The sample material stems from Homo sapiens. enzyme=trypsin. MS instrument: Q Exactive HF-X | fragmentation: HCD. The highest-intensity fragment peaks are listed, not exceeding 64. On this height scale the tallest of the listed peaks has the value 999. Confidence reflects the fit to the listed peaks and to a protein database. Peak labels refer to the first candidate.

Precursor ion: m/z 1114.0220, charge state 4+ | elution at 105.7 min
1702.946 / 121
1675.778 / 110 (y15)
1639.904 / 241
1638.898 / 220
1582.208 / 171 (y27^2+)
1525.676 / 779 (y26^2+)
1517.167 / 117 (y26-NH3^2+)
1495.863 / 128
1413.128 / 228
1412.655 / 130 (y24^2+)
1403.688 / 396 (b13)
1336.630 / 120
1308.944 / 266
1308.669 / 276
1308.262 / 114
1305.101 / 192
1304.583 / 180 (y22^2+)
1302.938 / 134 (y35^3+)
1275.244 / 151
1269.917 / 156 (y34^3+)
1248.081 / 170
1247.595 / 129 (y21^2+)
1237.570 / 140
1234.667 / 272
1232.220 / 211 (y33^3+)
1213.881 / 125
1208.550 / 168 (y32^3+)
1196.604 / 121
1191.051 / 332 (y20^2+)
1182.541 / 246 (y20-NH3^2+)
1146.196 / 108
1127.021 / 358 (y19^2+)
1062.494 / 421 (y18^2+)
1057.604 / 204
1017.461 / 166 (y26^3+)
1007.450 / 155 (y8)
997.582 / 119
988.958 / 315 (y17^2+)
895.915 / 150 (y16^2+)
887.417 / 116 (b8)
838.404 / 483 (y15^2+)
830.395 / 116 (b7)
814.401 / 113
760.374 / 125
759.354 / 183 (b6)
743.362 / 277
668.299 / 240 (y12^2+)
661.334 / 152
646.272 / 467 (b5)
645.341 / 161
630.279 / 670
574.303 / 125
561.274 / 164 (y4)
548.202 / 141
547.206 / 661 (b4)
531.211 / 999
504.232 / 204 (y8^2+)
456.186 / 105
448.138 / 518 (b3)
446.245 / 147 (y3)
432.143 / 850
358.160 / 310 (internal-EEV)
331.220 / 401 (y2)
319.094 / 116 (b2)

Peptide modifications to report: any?
Yes. Mods: acetylation on the N-terminus and oxidation on M1.

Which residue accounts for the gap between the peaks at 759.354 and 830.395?
The peaks are 71.041 apart, matching alanine (A) with residue mass 71.037.

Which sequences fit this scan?
  (ac)-M(ox)EEVVIAGMSGKLPESENLQEFWDNLIGGVDMVTDDDRR: 99%

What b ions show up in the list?
b2, b3, b4, b5, b6, b7, b8 and b13.

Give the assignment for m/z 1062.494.
The peak at m/z 1062.494 comes from y18^2+, that is, the last 18 residues (FWDNLIGGVDMVTDDDRR), charge 2+.

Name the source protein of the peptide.
Fatty acid synthase (FASN, P49327), residues 1 to 39.